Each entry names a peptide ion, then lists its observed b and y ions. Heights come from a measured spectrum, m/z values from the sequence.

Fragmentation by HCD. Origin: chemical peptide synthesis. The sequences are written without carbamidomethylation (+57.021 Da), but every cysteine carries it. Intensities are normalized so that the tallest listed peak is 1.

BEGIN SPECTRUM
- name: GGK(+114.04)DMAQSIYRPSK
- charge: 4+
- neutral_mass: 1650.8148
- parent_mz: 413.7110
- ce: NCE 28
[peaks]
115.0502 0.300 "b2"
147.1128 0.190 "y1"
179.0977 0.020 "b3++"
234.1448 0.040 "y2"
236.6112 0.040 "b4++"
284.1642 0.040 "y7+++"
302.1314 0.030 "b5++"
325.6847 0.230 "y5++"
331.1976 0.210 "y3"
337.6500 0.030 "b6++"
350.5294 0.030 "y9+++"
357.1881 0.150 "b3"
382.2267 0.230 "y6++"
425.7427 0.830 "y7++"
472.2150 0.150 "b4"
487.2987 0.220 "y4"
489.7720 0.370 "y8++"
513.2646 0.260 "y12+++"
525.2905 0.700 "y9++"
532.2717 0.080 "y13+++"
590.8108 0.110 "y10++"
603.2555 0.210 "b5"
648.3243 0.170 "y11++"
650.3621 1.000 "y5"
674.2927 0.120 "b6"
763.4461 0.240 "y6"
850.4781 0.640 "y7"
978.5367 0.020 "y8"
END SPECTRUM

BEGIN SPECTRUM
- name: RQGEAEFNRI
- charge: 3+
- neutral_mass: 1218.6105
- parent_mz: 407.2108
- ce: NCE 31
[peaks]
132.1019 0.030 "y1"
236.1192 0.020 "b4++"
275.1608 0.040 "y4++"
285.1670 0.110 "b2"
288.2030 0.060 "y2"
342.1884 0.300 "b3"
402.2459 0.460 "y3"
471.2310 1.000 "b4"
542.2681 0.460 "b5"
549.3143 0.890 "y4"
671.3107 0.220 "b6"
678.3569 0.280 "y5"
749.3940 0.110 "y6"
END SPECTRUM

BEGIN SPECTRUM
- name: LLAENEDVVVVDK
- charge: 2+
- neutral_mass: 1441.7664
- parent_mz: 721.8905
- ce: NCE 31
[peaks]
147.1128 0.260 "y1"
227.1754 1.000 "b2"
262.1397 0.400 "y2"
298.2125 0.260 "b3"
361.2082 0.430 "y3"
427.2551 0.040 "b4"
460.2766 0.500 "y4"
559.3450 0.290 "y5"
608.8064 0.030 "y11++"
658.4134 0.150 "y6"
665.3484 0.040 "y12++"
670.3406 0.050 "b6"
773.4404 0.290 "y7"
785.3676 0.070 "b7"
902.4829 0.220 "y8"
983.5044 0.030 "b9"
1016.5259 0.420 "y9"
1145.5685 0.280 "y10"
1216.6056 0.760 "y11"
1329.6897 0.050 "y12"
END SPECTRUM

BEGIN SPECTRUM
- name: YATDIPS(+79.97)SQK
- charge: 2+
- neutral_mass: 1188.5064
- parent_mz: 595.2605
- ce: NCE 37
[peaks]
147.1128 0.340 "y1"
235.1077 1.000 "b2"
275.1714 0.130 "y2"
336.1554 0.140 "b3"
362.2034 0.220 "y3"
451.1823 0.140 "b4"
529.2018 0.070 "y4"
626.2545 0.110 "y5"
739.3386 0.070 "y6"
955.4132 0.060 "y8"
END SPECTRUM

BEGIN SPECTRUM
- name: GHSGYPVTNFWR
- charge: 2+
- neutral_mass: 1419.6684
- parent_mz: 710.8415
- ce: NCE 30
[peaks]
175.1190 0.090 "y1"
195.0876 0.840 "b2"
282.1197 0.200 "b3"
339.1411 0.100 "b4"
361.1983 0.020 "y2"
460.2429 0.010 "y7++"
502.2045 0.260 "b5"
508.2667 0.020 "y3"
622.3096 0.030 "y4"
682.3307 0.040 "y11++"
723.3573 0.060 "y5"
822.4257 0.040 "y6"
919.4785 1.000 "y7"
1060.4846 0.020 "b10"
1082.5417 0.080 "y8"
1139.5632 0.330 "y9"
1226.5953 0.540 "y10"
END SPECTRUM